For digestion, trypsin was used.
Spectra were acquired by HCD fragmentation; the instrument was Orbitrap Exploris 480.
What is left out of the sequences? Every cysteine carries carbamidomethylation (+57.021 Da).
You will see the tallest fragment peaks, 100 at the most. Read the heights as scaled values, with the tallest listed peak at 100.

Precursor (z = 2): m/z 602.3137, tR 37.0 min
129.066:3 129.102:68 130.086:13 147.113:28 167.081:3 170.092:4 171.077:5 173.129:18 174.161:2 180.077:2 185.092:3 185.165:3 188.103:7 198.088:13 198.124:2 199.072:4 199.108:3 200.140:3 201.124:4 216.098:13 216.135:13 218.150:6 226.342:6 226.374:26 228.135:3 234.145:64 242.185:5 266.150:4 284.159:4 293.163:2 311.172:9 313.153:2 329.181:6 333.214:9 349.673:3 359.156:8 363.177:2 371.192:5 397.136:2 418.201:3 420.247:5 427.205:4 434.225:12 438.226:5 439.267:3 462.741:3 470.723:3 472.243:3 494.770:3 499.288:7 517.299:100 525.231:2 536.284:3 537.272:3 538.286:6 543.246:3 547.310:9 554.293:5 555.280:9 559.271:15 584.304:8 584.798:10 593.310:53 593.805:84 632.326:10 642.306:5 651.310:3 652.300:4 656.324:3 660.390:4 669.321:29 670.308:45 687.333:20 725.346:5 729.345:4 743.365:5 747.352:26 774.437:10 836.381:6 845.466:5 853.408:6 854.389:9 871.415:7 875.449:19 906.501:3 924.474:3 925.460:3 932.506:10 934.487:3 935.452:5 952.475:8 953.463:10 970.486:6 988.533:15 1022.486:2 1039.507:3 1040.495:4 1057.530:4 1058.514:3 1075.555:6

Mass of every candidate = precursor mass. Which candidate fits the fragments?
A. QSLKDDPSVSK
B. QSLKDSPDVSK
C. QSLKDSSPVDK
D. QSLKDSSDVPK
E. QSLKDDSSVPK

A fits best. Matched b and y fragment ions: 18 for A, 16 for B, 12 for C, 12 for D and 14 for E.

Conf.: 99%
Ions assigned:
ion	m/z
y1	147.11
y2	234.15
y3	333.21
y4	420.25
y5	517.30
y6	632.33
y7	747.35
y8	875.45
y8^2	438.23
y9	988.53
y9^2	494.77
y10	1075.56
y10^2	538.29
b2	216.10
b3	329.18
b6	687.33
b8	871.42
b9	970.49
y1-H2O	129.10
y1-NH3	130.09
y2-H2O	216.14
y5-H2O	499.29
y7-H2O	729.35
b2-H2O	198.09
b2-NH3	199.07
b3-H2O	311.17
b4-H2O	439.27
b5-H2O	554.29
b5-NH3	555.28
b6-H2O	669.32
b6-NH3	670.31
b8-H2O	853.41
b8-NH3	854.39
b8-H2O^2	427.21
b9-H2O	952.48
b9-NH3	953.46
b10-H2O	1039.51
b10-NH3	1040.50
a2	188.10
prec-H2O^2	593.31
prec-NH3^2	593.81
int(PS-H2O)	167.08
int(SL-CO)	173.13
int(PS)	185.09
int(SL)	201.12
int(LK)	242.19
int(PSV-H2O)	266.15
int(PSV)	284.16
int(KDD)	359.16
int(PSVS)	371.19
int(LKDD)	472.24